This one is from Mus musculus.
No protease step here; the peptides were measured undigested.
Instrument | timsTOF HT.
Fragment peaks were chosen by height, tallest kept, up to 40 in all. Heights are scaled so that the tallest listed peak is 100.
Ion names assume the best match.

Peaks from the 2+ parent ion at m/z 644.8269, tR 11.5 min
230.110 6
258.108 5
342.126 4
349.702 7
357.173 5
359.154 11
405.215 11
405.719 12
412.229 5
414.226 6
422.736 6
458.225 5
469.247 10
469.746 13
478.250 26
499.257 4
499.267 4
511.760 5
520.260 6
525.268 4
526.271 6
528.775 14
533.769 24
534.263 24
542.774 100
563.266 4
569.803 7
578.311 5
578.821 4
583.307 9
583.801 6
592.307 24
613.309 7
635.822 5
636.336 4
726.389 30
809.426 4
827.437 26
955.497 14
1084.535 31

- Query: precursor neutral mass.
  Applying (m/z − 1.00728) × 2 yields 1287.639 Da.

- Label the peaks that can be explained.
  563.266 (y5), 412.229 (b4), 526.271 (b5), 613.309 (b6), 726.389 (b7), 827.437 (b8), 414.226 (b8^2), 955.497 (b9), 478.250 (b9^2), 1084.535 (b10), 542.774 (b10^2), 592.307 (b11^2), 809.426 (b8-H2O), 405.215 (b8-H2O^2), 469.247 (b9-H2O^2), 533.769 (b10-H2O^2), 534.263 (b10-NH3^2), 583.307 (b11-H2O^2), 583.801 (b11-NH3^2), 635.822 (parent-H2O^2), 258.108 (int. QE), 359.154 (int. TQE), 458.225 (int. TQEV)

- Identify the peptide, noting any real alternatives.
  SPARNSLTQEVS - very high

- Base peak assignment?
  m/z 542.774, ion b10^2, the first 10 residues (SPARNSLTQE), charge 2+.

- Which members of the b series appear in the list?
  b4, b5, b6, b7, b8, b9, b10 and b11.

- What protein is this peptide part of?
  Complement component receptor 1-like protein (Cr1l, Q64735), residues 472 to 483.